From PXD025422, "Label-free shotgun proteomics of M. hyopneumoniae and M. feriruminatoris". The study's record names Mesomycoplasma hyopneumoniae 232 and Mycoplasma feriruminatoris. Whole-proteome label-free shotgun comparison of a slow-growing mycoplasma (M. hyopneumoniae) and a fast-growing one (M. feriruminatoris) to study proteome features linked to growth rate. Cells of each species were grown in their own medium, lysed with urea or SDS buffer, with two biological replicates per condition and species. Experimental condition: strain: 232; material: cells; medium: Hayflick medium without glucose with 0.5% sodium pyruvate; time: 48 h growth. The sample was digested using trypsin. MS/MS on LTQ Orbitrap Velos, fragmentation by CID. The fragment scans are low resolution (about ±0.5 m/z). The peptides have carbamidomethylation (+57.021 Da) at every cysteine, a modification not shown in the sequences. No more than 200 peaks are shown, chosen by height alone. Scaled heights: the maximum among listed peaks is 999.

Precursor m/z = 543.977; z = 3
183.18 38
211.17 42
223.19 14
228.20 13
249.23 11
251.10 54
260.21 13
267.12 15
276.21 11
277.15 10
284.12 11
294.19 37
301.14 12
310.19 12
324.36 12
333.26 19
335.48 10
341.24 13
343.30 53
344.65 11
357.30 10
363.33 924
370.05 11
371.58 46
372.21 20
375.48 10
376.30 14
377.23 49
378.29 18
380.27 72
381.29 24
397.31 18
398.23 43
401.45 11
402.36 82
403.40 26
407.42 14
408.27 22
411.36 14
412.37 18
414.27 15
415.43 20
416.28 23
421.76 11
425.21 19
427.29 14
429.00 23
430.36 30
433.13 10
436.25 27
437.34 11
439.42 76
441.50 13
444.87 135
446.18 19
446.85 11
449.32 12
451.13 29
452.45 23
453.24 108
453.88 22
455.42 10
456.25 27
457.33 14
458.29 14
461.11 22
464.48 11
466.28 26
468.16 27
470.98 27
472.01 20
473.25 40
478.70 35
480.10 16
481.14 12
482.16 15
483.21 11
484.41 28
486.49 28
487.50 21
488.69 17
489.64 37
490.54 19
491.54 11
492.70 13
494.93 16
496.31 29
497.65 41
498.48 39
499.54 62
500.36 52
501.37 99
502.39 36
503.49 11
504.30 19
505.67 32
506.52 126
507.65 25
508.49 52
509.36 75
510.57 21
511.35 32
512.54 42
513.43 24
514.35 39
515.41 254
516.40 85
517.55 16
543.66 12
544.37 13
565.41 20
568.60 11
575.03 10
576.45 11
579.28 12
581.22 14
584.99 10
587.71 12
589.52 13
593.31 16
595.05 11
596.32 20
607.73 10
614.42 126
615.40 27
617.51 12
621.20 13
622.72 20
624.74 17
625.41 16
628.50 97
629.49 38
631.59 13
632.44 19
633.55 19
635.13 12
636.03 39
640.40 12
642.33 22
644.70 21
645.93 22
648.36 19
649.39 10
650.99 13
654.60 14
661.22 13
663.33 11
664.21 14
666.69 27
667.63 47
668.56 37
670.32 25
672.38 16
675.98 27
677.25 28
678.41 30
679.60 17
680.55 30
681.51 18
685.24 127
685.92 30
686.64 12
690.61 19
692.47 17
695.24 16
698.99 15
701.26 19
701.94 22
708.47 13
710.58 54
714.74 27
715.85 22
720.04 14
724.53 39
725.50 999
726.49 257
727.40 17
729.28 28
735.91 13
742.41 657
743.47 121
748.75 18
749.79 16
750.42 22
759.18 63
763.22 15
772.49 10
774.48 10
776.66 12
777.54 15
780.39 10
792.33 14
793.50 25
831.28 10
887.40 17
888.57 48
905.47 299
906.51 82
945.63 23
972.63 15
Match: MQAGILAGYPLINLR
Match confidence: almost certain, 99%
Chemical formula: C74H124N20O19S | Intensity explained: 42% | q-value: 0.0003 | Organism: Mesomycoplasma hyopneumoniae | Order not shown by the fragments: M1-I5, N13-R15
Fragment assignments: [(402.36, "y3"), (403.40, "y3 M+1"), (444.87, "y7^2"), (453.24, "b9^2"), (501.37, "b5"), (502.39, "b5 M+1"), (515.41, "y4"), (516.40, "y4 M+1"), (614.42, "b6"), (615.40, "b6 M+1"), (628.50, "y5"), (629.49, "y5 M+1"), (725.50, "y6"), (726.49, "y6 M+1"), (742.41, "b8"), (743.47, "b8 M+1"), (888.57, "y7"), (905.47, "b9"), (906.51, "b9 M+1"), (945.63, "y8")]